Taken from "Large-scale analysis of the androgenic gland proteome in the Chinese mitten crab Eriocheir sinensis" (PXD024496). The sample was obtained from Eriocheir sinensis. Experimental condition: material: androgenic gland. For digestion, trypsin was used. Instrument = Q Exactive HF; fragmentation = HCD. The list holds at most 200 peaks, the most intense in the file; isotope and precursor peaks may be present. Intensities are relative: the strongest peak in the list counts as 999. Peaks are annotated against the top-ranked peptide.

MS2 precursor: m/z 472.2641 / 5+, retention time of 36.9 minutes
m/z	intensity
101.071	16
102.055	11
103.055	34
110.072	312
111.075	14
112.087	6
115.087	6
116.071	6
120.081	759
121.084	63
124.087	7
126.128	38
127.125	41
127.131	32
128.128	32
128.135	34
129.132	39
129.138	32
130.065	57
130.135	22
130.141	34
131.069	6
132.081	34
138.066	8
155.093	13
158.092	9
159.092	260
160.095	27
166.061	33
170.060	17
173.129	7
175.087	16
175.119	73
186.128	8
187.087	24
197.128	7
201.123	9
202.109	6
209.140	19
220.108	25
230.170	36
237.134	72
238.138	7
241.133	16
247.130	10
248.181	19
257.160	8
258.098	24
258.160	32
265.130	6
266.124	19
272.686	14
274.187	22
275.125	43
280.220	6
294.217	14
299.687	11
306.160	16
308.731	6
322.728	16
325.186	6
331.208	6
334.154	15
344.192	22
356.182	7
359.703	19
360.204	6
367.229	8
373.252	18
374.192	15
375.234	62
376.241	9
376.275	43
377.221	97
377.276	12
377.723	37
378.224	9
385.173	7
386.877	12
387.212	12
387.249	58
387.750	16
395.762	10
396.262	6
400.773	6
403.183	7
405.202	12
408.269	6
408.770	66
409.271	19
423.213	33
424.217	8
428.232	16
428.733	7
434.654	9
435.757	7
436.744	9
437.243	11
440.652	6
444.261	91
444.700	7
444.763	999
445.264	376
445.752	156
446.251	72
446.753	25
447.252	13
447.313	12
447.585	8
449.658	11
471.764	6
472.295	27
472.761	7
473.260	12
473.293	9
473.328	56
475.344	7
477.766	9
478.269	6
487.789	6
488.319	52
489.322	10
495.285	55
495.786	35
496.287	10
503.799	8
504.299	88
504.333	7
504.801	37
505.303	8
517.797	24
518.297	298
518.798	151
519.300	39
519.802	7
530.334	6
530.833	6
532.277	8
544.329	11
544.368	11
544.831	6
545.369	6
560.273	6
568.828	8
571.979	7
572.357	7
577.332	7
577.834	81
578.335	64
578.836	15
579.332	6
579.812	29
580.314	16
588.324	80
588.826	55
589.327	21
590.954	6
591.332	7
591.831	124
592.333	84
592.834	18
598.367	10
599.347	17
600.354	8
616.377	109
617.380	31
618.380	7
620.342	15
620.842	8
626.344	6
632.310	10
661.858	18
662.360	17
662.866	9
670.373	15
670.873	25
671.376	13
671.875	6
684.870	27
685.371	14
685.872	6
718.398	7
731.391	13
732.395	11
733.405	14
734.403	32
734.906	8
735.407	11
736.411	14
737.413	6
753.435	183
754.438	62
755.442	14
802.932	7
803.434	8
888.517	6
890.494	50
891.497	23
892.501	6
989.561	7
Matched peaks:
444.763: b4++
120.081: immonium F
445.264: b4++ iso1
110.072: immonium H
518.297: b5++
159.092: immonium W
753.435: y6+
445.752: y7++
518.798: b5++ iso1
591.831: b6++
616.377: y5+
377.221: y6++
592.333: b6++ iso1
588.324: y9++
175.119: y1+
446.251: y7++ iso1
237.134: VH internal
121.084: immonium F iso1
754.438: y6+ iso1
375.234: y3+
387.249: b3++
495.285: y8++
588.826: y9++ iso1
488.319: y4+
890.494: y7+
275.125: HH internal
127.125: reporter ion
129.132: reporter ion
519.300: b5++ iso2
126.128: reporter ion
377.723: y6++ iso1
230.170: intact tag
495.786: y8++ iso1
128.135: reporter ion
130.141: reporter ion
423.213: WVH internal
129.138: reporter ion
127.131: reporter ion
128.128: reporter ion
734.403: b8++
617.380: y5+ iso1
579.812: y9-NH3++
684.870: b7++
160.095: immonium W iso1
446.753: y7++ iso2
891.497: y7+ iso1
130.135: reporter ion
274.187: y2+
589.327: y9++ iso2
209.140: VH-CO internal
266.124: HQ internal
592.834: b6++ iso2
661.858: y10++
662.360: y10++ iso1
599.347: y5-NH3+
322.728: b2++
306.160: FW-CO internal
101.071: immonium Q
387.750: b3++ iso1
580.314: y9-NH3++ iso1
374.192: VHH internal
334.154: FW internal
294.217: b1++
111.075: immonium H iso1
755.442: y6+ iso2
685.371: b7++ iso1
736.411: y6-NH3+
447.252: y7++ iso3
102.055: immonium E
735.407: b8++ iso2
299.687: y5-H2O++
247.130: HH-CO internal
496.287: y8++ iso2
598.367: y5-H2O+
489.322: y4+ iso1
662.866: y10++ iso2
158.092: y1-NH3+
201.123: TV internal
378.224: y6++ iso2
436.744: y7-H2O++
376.241: y3+ iso1
257.160: y2-NH3+
600.354: y5-NH3+ iso1
424.217: WVH internal iso1
734.906: b8++ iso1
803.434: b9++ iso1
519.802: b5++ iso3
173.129: TV-CO internal
618.380: y5+ iso2
238.138: VH internal iso1
403.183: HHQ internal
435.757: b4-H2O++
989.561: y8+
802.932: b9++
560.273: WVHH internal
112.087: immonium R-NH3
737.413: y6-NH3+ iso1
685.872: b7++ iso2
888.517: b4+
892.501: y7+ iso2
ID: (+229.16)-K(+229.16)GEN(+0.98)FFWVHHQLTVR [high, 98%]
Modified residues: a TMT 6/10/11-plex tag on the N-terminus, a TMT 6/10/11-plex tag on K1 and deamidation on N4
Chemical formula: C105[13C]8H167N27[15N]2O26
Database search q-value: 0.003
Observed mass: 2356.284 Da
Order not fixed by the main ion series: none